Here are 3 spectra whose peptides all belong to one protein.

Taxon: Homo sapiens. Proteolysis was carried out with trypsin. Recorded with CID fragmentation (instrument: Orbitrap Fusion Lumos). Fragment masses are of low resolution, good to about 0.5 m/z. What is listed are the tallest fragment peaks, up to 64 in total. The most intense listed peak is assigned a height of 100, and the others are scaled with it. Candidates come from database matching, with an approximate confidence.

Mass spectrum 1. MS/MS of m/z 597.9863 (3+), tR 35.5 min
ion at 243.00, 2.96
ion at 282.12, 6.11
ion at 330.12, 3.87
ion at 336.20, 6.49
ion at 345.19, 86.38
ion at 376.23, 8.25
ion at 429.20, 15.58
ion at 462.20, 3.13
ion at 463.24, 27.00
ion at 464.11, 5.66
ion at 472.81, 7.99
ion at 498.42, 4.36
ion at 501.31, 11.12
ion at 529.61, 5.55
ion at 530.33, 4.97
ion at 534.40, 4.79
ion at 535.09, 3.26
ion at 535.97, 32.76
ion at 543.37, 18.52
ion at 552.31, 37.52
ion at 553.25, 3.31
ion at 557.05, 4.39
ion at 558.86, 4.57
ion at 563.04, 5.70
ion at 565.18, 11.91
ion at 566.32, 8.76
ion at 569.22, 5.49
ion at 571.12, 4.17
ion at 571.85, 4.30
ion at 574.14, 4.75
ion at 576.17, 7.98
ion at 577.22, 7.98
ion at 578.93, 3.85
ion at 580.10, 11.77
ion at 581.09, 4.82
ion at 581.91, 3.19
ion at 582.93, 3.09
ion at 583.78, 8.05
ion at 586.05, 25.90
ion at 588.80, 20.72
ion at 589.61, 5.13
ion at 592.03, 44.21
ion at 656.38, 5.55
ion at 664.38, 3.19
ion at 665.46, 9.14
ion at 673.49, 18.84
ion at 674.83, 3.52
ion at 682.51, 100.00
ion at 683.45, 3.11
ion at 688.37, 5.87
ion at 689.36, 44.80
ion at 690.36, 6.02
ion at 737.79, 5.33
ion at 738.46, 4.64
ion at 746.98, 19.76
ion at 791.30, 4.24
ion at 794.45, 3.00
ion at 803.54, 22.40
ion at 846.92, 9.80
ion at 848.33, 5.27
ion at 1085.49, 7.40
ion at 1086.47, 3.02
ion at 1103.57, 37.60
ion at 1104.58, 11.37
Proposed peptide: VSLEPHQGPGTPESK(+229.16)
Estimated probability: 0.99
Fragment ions:
282.12 b3-H2O
345.19 y4++
376.23 y1
429.20 b4
463.24 y2
464.11 y2 13C
472.81 y7++
501.31 y8++
535.97 y13+++
543.37 b11-H2O++
552.31 b11++
565.18 y9++ or y14+++
592.03 p-H2O+++
665.46 b13++
673.49 y11-H2O++
682.51 y11++
689.36 y4
690.36 y4 13C
746.98 y12++
791.30 b7
803.54 y13++
846.92 y14++
848.33 b8
1085.49 b11-H2O
1103.57 b11
1104.58 b11 13C

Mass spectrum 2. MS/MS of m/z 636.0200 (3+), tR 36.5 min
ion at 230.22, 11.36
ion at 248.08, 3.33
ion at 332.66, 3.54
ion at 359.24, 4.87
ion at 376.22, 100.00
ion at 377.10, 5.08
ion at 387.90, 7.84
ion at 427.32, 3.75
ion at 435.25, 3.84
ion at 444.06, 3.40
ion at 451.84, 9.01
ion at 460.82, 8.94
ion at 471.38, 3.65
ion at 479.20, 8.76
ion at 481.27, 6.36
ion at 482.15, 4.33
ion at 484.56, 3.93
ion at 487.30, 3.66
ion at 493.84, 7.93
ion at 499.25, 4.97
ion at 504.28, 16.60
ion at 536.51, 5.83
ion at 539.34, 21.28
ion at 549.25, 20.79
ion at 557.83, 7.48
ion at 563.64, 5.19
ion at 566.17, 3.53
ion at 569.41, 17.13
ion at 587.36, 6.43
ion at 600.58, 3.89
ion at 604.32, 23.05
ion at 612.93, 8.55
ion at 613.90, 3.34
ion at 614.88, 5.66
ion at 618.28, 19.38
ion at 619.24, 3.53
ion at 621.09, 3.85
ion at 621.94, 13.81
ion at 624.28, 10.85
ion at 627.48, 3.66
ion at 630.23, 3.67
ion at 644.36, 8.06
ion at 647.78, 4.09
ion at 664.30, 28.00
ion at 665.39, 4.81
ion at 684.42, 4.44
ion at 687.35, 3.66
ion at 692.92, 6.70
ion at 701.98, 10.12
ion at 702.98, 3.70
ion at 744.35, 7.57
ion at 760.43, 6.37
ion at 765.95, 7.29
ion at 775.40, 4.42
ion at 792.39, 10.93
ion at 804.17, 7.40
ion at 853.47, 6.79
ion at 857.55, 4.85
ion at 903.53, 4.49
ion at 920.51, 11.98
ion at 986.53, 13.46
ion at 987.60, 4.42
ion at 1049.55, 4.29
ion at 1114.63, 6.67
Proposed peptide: AEVSK(+229.16)LEQQC(+57.02)QK(+229.16)
Estimated probability: 0.99
Fragment ions:
332.66 y3++
376.22 y1
377.10 y1 13C
460.82 y5++
487.30 y2-NH3
493.84 b7++
504.28 y2
549.25 b8-NH3++ or b8-H2O++
557.83 b8++
569.41 y10+++
612.93 b9-H2O++
621.94 b9++
664.30 y3
665.39 y3 13C
701.98 b10++
744.35 b5
760.43 y8++
765.95 b11++
792.39 y4
853.47 y10++
857.55 b6
920.51 y5
986.53 b7
987.60 b7 13C
1049.55 y6
1114.63 b8

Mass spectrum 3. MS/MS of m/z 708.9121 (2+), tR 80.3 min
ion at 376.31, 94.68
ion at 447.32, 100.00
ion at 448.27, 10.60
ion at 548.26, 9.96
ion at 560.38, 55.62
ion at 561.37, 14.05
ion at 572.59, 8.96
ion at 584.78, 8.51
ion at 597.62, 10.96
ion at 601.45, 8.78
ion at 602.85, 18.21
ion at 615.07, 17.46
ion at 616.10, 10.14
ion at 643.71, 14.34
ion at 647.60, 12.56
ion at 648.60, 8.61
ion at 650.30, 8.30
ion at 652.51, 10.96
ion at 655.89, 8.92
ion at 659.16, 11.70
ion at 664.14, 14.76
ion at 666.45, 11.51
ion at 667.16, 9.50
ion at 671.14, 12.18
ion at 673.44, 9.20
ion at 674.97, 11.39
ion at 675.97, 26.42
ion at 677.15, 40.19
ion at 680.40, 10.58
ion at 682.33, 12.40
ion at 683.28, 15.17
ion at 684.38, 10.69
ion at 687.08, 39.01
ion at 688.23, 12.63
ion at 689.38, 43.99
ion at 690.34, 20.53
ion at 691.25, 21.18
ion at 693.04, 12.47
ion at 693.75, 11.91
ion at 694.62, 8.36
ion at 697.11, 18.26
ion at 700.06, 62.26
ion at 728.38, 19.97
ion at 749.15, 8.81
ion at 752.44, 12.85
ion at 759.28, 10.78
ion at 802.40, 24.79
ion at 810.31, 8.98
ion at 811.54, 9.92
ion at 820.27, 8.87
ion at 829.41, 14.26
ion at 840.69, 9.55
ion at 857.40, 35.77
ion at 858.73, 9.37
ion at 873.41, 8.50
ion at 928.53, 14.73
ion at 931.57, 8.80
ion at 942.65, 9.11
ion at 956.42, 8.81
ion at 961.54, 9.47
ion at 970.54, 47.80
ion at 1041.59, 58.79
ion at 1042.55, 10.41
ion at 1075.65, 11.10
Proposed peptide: VLEGSELELAK(+229.16)
Estimated probability: 0.99
Fragment ions:
376.31 y1
447.32 y2
448.27 y2 13C
560.38 y3
561.37 y3 13C
602.85 y9++
689.38 y4
690.34 y4 13C
700.06 p-H2O++
728.38 b7
802.40 y5
857.40 b8
931.57 y6
970.54 b9
1041.59 b10
1042.55 b10 13C
1075.65 y8

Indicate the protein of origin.
Nuclear mitotic apparatus protein 1 (NUMA1, Q14980).